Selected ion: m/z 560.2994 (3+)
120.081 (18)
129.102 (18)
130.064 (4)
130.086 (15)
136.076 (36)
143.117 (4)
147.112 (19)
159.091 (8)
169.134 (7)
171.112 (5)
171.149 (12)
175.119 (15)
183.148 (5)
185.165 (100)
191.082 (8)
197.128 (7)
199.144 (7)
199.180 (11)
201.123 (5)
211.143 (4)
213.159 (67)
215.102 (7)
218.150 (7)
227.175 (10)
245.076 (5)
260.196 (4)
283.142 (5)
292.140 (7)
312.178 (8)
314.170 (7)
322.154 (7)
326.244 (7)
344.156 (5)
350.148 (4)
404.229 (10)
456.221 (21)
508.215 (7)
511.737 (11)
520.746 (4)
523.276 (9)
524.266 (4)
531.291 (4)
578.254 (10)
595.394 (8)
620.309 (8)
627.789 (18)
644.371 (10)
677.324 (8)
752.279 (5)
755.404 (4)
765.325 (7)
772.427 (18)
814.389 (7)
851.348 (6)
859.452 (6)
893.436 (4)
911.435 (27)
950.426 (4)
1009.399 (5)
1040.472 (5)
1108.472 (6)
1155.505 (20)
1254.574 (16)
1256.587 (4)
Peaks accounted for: [(147.112, "y1 +K"), (218.150, "y2 +A"), (404.229, "y3 +W"), (620.309, "y5 +TD"), (814.389, "y6 +H(+57.02)"), (911.435, "y7 +P"), (456.221, "y7^2"), (1040.472, "y8 +E"), (520.746, "y8^2"), (1155.505, "y9 +D"), (578.254, "y9^2"), (1254.574, "y10 +V"), (627.789, "y10^2"), (677.324, "y11^2 +V"), (213.159, "b2 +VL"), (326.244, "b3 +L"), (129.102, "y1-H2O"), (130.086, "y1-NH3"), (201.123, "y2-NH3"), (511.737, "y8-H2O^2"), (185.165, "a2"), (171.149, "internal VV-CO"), (199.144, "internal VV"), (199.180, "internal LL-CO"), (215.102, "internal VD"), (227.175, "internal LL"), (245.076, "internal DE"), (292.140, "internal PH(+57.02)"), (314.170, "internal VVD"), (508.215, "internal PH(+57.02)TD"), (765.325, "internal PH(+57.02)TDWA"), (159.091, "immonium W")]
Plausible peptides:
  VLLVVDEPH(+57.02)TDWAK (very likely)
Elemental formula: C77H119N19O23
Theoretical neutral mass: 1677.8726 Da
Mass error: +2.2 ppm
Cleavages seen: 11 of 13
Protein match: Synapsin-2 (Syn2, Q64332)
Protein positions: 116-129
Species: Mus musculus
Residues whose order the peaks leave open: V1-L2, T10-D11

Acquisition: Taxonomy: Mus musculus. Sample details: genotype: wild type. The proteins underwent trypsin digestion. MS2 spectra: HCD, acquired on Q Exactive Plus.